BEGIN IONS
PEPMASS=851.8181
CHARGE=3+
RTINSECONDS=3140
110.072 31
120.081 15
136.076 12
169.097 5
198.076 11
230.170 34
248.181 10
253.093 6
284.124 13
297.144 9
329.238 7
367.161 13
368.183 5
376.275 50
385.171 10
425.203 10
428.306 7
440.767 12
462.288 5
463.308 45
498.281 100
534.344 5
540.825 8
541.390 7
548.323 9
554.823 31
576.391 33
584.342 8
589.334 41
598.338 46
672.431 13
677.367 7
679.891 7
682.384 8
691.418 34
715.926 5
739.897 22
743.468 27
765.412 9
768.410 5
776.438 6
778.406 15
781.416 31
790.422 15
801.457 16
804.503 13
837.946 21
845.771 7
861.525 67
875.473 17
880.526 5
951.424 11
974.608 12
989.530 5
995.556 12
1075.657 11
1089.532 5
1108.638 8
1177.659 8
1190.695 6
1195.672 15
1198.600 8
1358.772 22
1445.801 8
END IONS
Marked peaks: 110.072 = imm H, 169.097 = int. PA, 230.170 = intact tag, 253.093 = int. HD, 284.124 = int. PAD, 329.238 = b1, 376.275 = y1, 385.171 = int. PADT, 428.306 = b2, 440.767 = b6²⁺, 463.308 = y2, 498.281 = b7²⁺, 541.390 = b3, 554.823 = b8²⁺, 576.391 = y3, 589.334 = b9-H2O²⁺, 598.338 = b9²⁺, 672.431 = b4, 679.891 = y11²⁺, 682.384 = b11²⁺, 691.418 = y4, 739.897 = b12²⁺, 743.468 = b5, 781.416 = b13-H2O²⁺, 790.422 = b13²⁺, 804.503 = y5, 861.525 = y6, 875.473 = b15²⁺, 880.526 = b6, 974.608 = y7, 989.530 = b17²⁺, 995.556 = b7, 1075.657 = y8, 1108.638 = b8, 1177.659 = b9-H2O, 1195.672 = b9, 1358.772 = y11, 1445.801 = y12
Best match: (+229.16)-VVLMAHDLSPADTIGLDISK(+229.16) (very high)
Mods: a TMT 6/10/11-plex tag on the N-terminus and a TMT 6/10/11-plex tag on K20; Elemental formula: C108[13C]8H195N25[15N]2O34S; Precursor mass error: +1.4 ppm; Intensity explained: 77%; From protein: Phosphoenolpyruvate-protein phosphotransferase (ptsP, A0A6P1ZKA8); Residues: 162-181; Observed mass: 2552.432 Da

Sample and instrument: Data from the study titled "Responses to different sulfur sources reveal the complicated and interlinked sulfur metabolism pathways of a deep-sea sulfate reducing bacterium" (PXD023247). The sample was taken from Oceanidesulfovibrio marinus. The protease here was trypsin. Peptides were fragmented with HCD and the spectra were recorded on Q Exactive Plus.